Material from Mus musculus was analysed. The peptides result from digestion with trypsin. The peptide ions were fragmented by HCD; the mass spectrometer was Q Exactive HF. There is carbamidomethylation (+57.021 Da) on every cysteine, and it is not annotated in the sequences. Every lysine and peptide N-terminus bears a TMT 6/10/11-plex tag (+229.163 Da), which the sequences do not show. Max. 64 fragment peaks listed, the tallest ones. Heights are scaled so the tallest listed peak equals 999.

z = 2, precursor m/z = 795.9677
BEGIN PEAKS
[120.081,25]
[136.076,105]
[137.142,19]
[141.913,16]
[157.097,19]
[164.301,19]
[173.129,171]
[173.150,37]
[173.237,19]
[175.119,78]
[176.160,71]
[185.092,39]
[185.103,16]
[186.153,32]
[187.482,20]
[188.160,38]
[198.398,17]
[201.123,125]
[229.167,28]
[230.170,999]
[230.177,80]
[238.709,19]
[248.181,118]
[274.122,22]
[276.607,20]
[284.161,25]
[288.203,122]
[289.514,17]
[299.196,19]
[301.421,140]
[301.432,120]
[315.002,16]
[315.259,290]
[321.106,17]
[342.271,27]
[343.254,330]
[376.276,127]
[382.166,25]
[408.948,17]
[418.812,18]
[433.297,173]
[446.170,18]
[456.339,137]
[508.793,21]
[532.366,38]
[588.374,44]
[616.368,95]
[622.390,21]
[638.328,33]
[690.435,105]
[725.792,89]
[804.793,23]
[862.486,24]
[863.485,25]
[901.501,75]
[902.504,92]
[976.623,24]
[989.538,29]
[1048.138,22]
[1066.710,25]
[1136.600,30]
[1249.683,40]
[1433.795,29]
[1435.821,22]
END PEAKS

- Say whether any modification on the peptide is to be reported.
  Nope.

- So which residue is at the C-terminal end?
  K = lysine.

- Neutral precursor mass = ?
  Evaluating 2 × (m/z − 1.00728) gives 1589.921 Da.

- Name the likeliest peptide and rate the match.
  IICLGDSAVGK (confidence 99%)

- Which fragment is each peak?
  230.170 whole tag, 343.254 b1, 315.259 a1, 433.297 y2, 456.339 b2, 376.276 y1, 690.435 y5, 616.368 b3, 901.501 b6, 588.374 a3, 532.366 y3, 863.485 y7 13C, 862.486 y7, 446.170 int CLGD

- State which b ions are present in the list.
  b1, b2, b3 and b6.

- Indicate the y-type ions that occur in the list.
  y1, y2, y3, y5 and y7.

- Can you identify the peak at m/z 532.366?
  The annotation at m/z 532.366 is y3, which stands for the last 3 residues (VGK), charge 1+.

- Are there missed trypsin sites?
  No site was missed.